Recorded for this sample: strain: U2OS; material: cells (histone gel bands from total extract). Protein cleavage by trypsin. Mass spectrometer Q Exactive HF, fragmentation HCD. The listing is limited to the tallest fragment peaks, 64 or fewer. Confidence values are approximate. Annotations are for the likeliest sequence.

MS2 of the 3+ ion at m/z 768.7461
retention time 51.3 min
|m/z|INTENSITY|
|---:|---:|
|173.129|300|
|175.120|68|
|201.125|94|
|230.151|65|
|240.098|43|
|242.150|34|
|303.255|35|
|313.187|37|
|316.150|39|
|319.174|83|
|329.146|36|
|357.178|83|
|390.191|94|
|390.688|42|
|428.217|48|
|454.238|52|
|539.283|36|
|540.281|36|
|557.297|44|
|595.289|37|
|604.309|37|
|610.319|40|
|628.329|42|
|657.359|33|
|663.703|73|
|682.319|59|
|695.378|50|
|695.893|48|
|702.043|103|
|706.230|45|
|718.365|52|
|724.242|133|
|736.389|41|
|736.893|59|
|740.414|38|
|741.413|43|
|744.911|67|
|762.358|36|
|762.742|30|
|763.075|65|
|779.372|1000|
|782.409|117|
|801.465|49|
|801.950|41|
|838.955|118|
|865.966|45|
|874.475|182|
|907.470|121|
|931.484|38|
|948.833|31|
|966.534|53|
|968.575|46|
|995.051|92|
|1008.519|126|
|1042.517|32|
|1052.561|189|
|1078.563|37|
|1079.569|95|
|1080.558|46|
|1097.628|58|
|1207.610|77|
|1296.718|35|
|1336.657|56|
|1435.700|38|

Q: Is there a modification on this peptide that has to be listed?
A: Yes (propionylation on K5).

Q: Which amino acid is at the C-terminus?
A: Arginine, i.e. R.

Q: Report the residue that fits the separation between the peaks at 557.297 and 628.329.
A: Here the gap is 71.032, a match for alanine (A) with its residue mass of 71.037.

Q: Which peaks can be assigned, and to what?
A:
175.12	y1 +R
319.17	y3 +SG
595.29	y5 +FE
682.32	y6 +S
779.37	y7 +P
390.19	y7²⁺
907.47	y8 +K
454.24	y8²⁺
1008.52	y9 +T
1079.57	y10 +A
540.28	y10²⁺
1207.61	y11 +Q
604.31	y11²⁺
1336.66	y12 +E
718.37	y13²⁺ +V
782.41	y14²⁺ +K
838.96	y15²⁺ +I
874.48	y16²⁺ +A
966.53	y17²⁺ +K[Propionyl]
995.05	y18²⁺ +G
663.70	y18³⁺
1052.56	y19²⁺ +D
702.04	y19³⁺
201.13	b2 +SL
316.15	b3 +D
557.30	b5 +GK[Propionyl]
628.33	b6 +A
741.41	b7 +I
968.58	b9 +KV
1097.63	b10 +E
1296.72	b12 +QA
865.97	y16-NH3²⁺
539.28	b5-H2O
610.32	b6-H2O
173.13	a2
762.74	precursor-H2O³⁺
763.08	precursor-NH3³⁺
230.15	internal TK
242.15	internal GK[Propionyl]
313.19	internal GK[Propionyl]A
329.15	internal EQA
357.18	internal DGK[Propionyl]
428.22	internal DGK[Propionyl]A

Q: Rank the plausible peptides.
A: SLDGK[Propionyl]AIKVEQATKPSFESGR (probable, 90%)